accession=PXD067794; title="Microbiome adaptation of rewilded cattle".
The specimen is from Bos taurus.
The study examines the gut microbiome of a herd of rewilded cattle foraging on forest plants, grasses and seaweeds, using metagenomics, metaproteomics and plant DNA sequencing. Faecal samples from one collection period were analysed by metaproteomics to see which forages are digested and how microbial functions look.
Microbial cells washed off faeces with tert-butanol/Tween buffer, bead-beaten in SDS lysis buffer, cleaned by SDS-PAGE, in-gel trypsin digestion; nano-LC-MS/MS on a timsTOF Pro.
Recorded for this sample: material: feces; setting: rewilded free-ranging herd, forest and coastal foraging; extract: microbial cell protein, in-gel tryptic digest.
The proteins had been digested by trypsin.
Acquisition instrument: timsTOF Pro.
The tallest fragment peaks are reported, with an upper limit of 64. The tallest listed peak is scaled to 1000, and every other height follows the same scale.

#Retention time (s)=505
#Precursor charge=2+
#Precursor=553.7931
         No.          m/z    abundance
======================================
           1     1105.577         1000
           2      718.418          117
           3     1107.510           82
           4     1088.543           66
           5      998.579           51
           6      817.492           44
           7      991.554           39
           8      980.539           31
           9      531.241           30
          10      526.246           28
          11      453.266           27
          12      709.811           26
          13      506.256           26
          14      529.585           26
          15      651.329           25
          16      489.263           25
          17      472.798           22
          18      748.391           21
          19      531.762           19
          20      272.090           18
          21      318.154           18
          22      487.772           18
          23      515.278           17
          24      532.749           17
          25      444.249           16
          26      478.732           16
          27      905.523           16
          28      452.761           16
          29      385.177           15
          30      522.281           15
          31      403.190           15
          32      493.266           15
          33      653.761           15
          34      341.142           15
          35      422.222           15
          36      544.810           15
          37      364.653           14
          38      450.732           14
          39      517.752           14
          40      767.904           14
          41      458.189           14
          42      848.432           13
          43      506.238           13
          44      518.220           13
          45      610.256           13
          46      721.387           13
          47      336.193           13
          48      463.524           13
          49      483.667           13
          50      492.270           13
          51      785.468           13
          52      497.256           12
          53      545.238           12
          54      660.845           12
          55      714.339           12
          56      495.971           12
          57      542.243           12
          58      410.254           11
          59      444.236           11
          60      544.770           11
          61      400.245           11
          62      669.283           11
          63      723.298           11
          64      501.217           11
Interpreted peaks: 272.090 -> b3-H2O; 400.245 -> y7-H2O^2; 444.249 -> y8-NH3^2; 452.761 -> y8^2; 458.189 -> b5-H2O; 487.772 -> y9-NH3^2; 718.418 -> y6; 817.492 -> y7; 991.554 -> y9
Candidate: DSSVSNKITR
Assignment confidence: good
Modifications: none
Explained intensity: 13%
Backbone bonds with an ion: 4 of 9
Organism: Bos taurus
Order not fixed by the main ion series: S5-R10